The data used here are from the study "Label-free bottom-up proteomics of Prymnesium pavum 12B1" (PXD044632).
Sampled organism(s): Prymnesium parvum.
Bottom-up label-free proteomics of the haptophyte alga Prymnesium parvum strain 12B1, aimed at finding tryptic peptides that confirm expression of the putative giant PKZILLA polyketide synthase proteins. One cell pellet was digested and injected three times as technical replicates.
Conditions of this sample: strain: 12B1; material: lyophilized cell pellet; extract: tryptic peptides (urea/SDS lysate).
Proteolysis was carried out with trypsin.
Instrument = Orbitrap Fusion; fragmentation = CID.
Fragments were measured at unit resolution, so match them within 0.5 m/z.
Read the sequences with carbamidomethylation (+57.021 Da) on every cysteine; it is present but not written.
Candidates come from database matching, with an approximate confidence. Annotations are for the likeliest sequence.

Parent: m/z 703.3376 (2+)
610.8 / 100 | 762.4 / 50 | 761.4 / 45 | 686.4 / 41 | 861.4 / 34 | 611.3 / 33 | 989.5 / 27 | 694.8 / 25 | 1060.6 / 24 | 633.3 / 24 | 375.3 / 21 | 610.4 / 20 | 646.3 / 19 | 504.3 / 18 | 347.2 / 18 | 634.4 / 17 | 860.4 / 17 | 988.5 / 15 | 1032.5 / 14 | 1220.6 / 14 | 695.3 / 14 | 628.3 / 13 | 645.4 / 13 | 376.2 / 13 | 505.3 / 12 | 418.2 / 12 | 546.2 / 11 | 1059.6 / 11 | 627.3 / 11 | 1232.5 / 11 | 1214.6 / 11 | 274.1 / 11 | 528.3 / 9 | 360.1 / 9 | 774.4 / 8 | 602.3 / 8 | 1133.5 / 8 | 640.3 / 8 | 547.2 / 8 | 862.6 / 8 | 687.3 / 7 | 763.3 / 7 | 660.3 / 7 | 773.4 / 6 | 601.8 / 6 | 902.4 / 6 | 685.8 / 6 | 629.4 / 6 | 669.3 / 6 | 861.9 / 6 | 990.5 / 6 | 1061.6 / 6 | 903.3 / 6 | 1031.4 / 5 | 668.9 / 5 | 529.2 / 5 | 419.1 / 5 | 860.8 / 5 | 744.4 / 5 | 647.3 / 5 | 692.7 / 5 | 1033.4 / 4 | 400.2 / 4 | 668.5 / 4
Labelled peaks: y2 (274.1); b3 (347.2); y3 (375.3); b4-H2O (400.2); b4 (418.2); y4 (504.3); b5-H2O (528.3); b5 (546.2); y10 2+ (610.4); b6-H2O (627.3); b6-NH3 (628.3); b6-NH3 isotope (629.4); y5 (633.3); b6 (645.4); y6-NH3 (744.4); y6 (761.4); b7 (773.4); y7 (860.4); b8 (902.4); y8 (988.5); b9 (1031.4); y9 (1059.6); b11-NH3 (1214.6)
Top hit: SVCAQVQEETVR 0.99
Modified residues: only the fixed ones
Elemental formula: C56H96N18O22S
Theoretical neutral mass: 1404.6667 Da
Precursor mass error: -4.3 ppm
Matched intensity: 34%
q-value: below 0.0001
Protein: MIR domain-containing protein (AB1Y20_000761, A0AB34K5R9)
Residues: 1323-1334
Organism: Prymnesium parvum
Precursor neutral mass: 1404.661 Da
Order not fixed by the main ion series: S1-V2, V11-R12